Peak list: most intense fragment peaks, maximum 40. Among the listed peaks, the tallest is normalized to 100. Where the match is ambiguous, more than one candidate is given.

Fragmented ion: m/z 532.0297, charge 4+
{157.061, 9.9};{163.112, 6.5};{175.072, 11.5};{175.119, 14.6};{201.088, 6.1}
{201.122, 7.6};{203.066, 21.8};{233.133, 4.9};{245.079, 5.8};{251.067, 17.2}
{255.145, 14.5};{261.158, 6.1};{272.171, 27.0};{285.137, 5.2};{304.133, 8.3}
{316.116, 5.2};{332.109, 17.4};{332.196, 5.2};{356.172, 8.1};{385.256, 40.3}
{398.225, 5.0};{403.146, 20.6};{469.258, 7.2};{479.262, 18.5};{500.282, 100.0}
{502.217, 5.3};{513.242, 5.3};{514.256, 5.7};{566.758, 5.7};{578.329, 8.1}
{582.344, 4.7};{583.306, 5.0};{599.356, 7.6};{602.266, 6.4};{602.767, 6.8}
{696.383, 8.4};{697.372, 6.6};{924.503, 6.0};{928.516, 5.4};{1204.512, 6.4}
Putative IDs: {"SDEAVNLAFHILN[+0.9840]TVDIPR": "more likely than not, 70%", "SDEAVN[+0.9840]LAFHILNTVDIPR": "less likely, 15%", "SDEAVNLAFHILNTVDIPR as its M+1 isotope": "less likely, 10%"}
Neutral mass: 2124.090 Da
Peak annotations (first sequence):
* 175.07 = a2
* 175.12 = y1
* 201.09 = int. EA
* 201.12 = int. TV
* 203.07 = b2
* 245.08 = int. DE
* 255.15 = y2-NH3
* 272.17 = y2
* 285.14 = int. FH
* 316.12 = int. DEA
* 332.11 = b3
* 332.20 = int. LAF
* 356.17 = int. AFH
* 385.26 = y3
* 403.15 = b4
* 469.26 = int. LAFH
* 479.26 = int. HILN[+0.9840]
* 500.28 = y4
* 502.22 = b5
* 599.36 = y5
* 928.52 = y8

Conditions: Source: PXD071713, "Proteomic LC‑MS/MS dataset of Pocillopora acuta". The sample was taken from Pocillopora acuta. The sample: material: whole larvae (pool of 10); time: stage 4 settler. Digested with trypsin. MS/MS on Q Exactive HF, fragmentation by HCD.